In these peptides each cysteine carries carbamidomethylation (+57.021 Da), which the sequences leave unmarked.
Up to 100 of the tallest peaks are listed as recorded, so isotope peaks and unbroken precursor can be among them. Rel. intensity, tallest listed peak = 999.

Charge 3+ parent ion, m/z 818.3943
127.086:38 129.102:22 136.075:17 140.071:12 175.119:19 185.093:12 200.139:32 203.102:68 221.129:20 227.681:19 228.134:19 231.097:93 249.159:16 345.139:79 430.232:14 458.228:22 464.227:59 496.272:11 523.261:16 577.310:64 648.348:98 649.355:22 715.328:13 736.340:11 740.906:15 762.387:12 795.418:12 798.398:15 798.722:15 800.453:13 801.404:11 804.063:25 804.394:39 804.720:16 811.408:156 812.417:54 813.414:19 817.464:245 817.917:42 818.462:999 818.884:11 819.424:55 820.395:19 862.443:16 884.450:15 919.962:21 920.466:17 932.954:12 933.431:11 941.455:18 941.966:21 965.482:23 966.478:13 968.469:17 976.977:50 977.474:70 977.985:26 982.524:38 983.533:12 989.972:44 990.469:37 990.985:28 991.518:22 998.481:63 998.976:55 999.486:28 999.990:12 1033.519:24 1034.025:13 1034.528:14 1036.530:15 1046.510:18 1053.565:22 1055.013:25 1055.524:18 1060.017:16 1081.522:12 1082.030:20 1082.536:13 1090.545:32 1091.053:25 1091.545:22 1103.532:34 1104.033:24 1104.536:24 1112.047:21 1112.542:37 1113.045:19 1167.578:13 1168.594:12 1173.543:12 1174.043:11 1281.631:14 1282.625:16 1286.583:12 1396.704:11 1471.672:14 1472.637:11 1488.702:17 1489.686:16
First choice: TENLNDDEKLNNAK[Carbamyl]YAISMAR
Conf.: fairly confident, 90%
Calculated mass: 2452.1653 Da | Share of listed intensity explained: 38% | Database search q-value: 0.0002 | Protein: Plastin-2 (LCP1, P13796) | Protein positions: 571-591
Matched peaks: 175.119 = y1; 464.227 = y4; 577.310 = y5; 648.348 = y6; 811.408 = y7; 982.524 = y8; 1053.565 = y9; 1167.578 = y10; 1281.631 = y11; 941.455 = y16++; 998.481 = y17++; 1055.013 = y18++; 1112.047 = y19++; 231.097 = b2; 345.139 = b3; 458.228 = b4; 1286.583 = b11; 1471.672 = b13; 736.340 = b13++; 965.482 = y8-NH3; 1036.530 = y9-NH3; 932.954 = y16-NH3++; 989.972 = y17-NH3++; 1046.510 = y18-NH3++; 1103.532 = y19-NH3++; 203.102 = a2; 430.232 = a4; 200.139 = NL-CO internal; 228.134 = NL internal; 136.075 = imm. Y; 649.355 = y6 iso1; 812.417 = y7 iso1; 813.414 = y7 iso2; 966.478 = y8-NH3 iso1; 983.533 = y8 iso1; 990.469 = y17-NH3++ iso1; 998.976 = y17++ iso1; 1104.033 = y19-NH3++ iso1; 1104.536 = y19-NH3++ iso2; 1112.542 = y19++ iso1; 1113.045 = y19++ iso2; 1282.625 = y11 iso1

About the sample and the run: The sample originates from Homo sapiens. Conditions of this sample: material: colon biopsy tissue; clinical group: severe ulcerative colitis; treatment: none (no infliximab history). Proteins were proteolysed with trypsin. Data were collected with HCD fragmentation on Orbitrap Exploris 480.